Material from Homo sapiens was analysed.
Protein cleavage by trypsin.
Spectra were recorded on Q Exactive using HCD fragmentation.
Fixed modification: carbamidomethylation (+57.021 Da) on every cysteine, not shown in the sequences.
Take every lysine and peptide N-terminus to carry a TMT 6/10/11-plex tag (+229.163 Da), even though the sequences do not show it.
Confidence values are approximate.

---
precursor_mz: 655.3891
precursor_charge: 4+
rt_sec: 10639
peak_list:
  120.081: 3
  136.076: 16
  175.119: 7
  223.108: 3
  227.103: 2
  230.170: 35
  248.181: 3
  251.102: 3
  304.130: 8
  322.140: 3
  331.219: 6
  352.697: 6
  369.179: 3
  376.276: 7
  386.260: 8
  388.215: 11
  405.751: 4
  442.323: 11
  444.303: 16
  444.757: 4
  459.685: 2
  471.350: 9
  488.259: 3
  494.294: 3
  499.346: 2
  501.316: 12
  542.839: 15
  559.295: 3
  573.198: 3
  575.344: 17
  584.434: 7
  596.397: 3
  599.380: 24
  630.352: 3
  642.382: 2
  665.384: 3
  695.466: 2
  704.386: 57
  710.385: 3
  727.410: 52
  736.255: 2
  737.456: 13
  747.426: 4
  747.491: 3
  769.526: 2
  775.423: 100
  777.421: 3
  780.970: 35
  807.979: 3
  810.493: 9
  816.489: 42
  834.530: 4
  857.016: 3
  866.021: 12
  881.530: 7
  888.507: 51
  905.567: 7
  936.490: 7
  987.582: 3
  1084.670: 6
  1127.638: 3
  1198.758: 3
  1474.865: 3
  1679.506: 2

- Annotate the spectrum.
  y1: 175.119
y4: 501.316
y5: 630.352
y6: 727.410
y7: 1084.670
y7++: 542.839
y8++: 599.380
y10++: 737.456
y11++: 780.970
y12++: 816.489
y13++: 866.021
b1: 331.219
b2: 444.303
b3: 575.344
b4: 704.386
b5: 775.423
b6: 888.507
b7: 987.582
y6-NH3: 710.385
y12-NH3++: 807.979
y13-H2O++: 857.016
b9-H2O: 1127.638
a5: 747.426
int(SY-CO): 223.108
int(PE): 227.103
int(SY): 251.102
int(ASY-H2O): 304.130
int(ASY): 322.140
int(IK): 471.350
int(LIK): 584.434
Y immonium: 136.076
whole tag: 230.170

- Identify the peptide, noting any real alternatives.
  TLMEALVASYLIKPEVQVR (confident, 99%)

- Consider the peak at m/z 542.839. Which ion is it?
  m/z 542.839 represents y7++, namely the last 7 residues (KPEVQVR), charge 2+.

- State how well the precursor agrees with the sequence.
  The computed m/z is 655.3893; the error is therefore -0.4 ppm.

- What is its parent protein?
  Proteasome adapter and scaffold protein ECM29 (ECPAS, Q5VYK3), residues 479 to 497.

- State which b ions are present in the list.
  b1, b2, b3, b4, b5, b6 and b7.